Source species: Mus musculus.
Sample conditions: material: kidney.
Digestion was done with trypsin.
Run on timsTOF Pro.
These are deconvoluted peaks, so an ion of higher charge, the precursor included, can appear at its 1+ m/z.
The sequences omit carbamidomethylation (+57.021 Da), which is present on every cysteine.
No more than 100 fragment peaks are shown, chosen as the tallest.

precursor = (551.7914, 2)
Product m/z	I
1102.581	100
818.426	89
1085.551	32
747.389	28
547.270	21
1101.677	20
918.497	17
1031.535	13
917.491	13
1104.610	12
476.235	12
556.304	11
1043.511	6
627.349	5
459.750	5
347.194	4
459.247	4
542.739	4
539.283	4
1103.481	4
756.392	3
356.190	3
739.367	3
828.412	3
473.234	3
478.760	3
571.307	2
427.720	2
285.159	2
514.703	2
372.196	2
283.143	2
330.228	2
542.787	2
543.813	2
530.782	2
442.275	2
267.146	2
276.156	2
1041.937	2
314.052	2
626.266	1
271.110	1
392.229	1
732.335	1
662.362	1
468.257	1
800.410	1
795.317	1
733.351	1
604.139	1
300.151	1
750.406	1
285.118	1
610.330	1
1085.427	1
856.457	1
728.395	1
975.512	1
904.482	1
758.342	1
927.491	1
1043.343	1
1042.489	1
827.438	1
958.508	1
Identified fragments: y2 +EK 276.156, y3 +A 347.194, y4 +E 476.235, y5 +A 547.270, y6 +K[+72.0211] 747.389, y7 +A 818.426, y8 +V 917.491, y8(2+) 459.247, y9 +N 1031.535, b3 +ANV 285.159, b4 +A 356.190, b5 +K[+72.0211] 556.304, b6 +A 627.349, b7 +E 756.392, b8 +A 827.438, y7-H2O 800.410, b3-H2O 267.146, b5-NH3 539.283, b6-NH3 610.330, b7-NH3 739.367, a7 728.395, prec-H2O(2+) 542.787, prec 1102.581, y8(2+) M+1 459.750
Peptide: ANVAK[+72.0211]AEAEK (0.90)
Modifications: lactylation on K5 | Chemical formula: C46H79N13O18 | Precursor mass error: +1.5 ppm | Intensity explained: 69% | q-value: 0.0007 | Organism: Mus musculus | Observed mass: 1101.568 Da | Stretches of unproven order: E9-K10